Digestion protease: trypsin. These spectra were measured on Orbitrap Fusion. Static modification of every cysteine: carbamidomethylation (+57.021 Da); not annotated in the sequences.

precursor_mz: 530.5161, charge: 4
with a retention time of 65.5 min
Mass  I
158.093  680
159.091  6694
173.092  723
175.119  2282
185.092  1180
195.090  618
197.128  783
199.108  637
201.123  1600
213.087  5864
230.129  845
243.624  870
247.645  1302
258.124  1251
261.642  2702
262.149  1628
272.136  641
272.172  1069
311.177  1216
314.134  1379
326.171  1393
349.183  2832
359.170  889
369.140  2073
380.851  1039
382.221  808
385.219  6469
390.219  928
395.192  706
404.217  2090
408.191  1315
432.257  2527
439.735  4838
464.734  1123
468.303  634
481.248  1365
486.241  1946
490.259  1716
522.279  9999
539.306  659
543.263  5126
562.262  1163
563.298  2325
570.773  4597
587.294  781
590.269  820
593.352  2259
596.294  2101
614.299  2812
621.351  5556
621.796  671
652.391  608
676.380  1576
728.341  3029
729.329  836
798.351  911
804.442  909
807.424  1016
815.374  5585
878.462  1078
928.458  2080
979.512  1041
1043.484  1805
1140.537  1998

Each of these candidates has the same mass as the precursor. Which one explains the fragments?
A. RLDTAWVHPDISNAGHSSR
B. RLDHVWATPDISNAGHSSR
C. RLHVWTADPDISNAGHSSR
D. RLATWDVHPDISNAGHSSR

Choice B, RLDHVWATPDISNAGHSSR. b and y ions that find a matching peak: 21 for A, 29 for B, 20 for C and 20 for D.

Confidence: 0.99
Fragment matches:
ion	m/z
y1-NH3+	158.093
immonium W	159.091
internal-AT	173.092
y1+	175.119
internal-PD-CO	185.092
internal-TP	199.108
internal-IS	201.123
internal-PD	213.087
internal-WA-CO	230.129
y4++	243.624
internal-WA	258.124
b4++	261.642
y2+	262.149
y5++	272.136
b5++	311.177
internal-TPD	314.134
internal-PDI	326.171
y3+	349.183
internal-WAT	359.170
y11+++	380.851
b3+	385.219
b6++	404.217
y8++	408.191
b7++	439.735
y9++	464.734
b8-H2O++	481.248
y4+	486.241
b8++	490.259
b4+	522.279
y5+	543.263
y11-NH3++	562.262
y11++	570.773
b10-H2O++	587.294
a5+	593.352
b10++	596.294
y6+	614.299
b5+	621.351
y7+	728.341
y8-NH3+	798.351
b6+	807.424
y8+	815.374
b7+	878.462
y9+	928.458
b8+	979.512
y10+	1043.484
y11+	1140.537